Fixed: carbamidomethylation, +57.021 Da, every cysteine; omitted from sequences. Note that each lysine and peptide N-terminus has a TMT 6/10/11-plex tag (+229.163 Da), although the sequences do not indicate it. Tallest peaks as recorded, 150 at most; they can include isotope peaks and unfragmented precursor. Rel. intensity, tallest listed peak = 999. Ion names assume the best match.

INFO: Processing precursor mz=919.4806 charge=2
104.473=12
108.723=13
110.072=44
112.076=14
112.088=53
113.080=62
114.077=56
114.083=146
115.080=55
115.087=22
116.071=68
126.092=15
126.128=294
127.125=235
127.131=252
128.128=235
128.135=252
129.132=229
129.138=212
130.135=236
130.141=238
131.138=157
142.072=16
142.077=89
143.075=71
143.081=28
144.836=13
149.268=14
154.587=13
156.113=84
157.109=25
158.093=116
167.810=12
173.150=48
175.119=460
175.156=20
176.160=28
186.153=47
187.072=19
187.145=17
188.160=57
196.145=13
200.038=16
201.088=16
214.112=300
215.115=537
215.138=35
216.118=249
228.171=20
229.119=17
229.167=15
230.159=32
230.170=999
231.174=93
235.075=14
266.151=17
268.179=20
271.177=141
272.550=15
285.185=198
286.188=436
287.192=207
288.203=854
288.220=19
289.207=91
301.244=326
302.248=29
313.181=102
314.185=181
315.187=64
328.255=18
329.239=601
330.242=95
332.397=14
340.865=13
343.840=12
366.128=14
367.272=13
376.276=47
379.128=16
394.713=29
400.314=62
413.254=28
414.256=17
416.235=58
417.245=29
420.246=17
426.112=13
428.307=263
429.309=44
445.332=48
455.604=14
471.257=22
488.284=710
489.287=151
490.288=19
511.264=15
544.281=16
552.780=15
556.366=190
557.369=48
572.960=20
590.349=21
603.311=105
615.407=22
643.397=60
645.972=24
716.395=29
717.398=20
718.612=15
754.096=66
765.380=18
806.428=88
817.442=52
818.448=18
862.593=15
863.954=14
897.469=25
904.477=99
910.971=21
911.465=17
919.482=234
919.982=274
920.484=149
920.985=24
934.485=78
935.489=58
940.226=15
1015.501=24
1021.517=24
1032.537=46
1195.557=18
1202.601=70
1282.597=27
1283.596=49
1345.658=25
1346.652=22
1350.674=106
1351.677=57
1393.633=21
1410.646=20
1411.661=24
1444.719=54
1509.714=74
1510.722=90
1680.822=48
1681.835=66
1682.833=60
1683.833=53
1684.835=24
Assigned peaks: no assignments
Call: no reliable match
Measured neutral mass: 1836.947 Da

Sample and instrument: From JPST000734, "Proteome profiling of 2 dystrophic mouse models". This sample is of Mus musculus origin. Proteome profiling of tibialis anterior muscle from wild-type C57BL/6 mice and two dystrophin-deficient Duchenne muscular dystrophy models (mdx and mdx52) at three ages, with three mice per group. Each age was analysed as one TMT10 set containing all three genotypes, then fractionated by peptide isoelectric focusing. Experimental condition: strain: C57BL/6 background; material: tibialis anterior muscle; health: mixed: healthy and Duchenne muscular dystrophy models; multiplexed genotypes: wild type, mdx, mdx52 (3 mice each); fraction: IEF fraction 40. Peptides were produced with trypsin as the protease. Instrument: Q Exactive; fragmentation: HCD.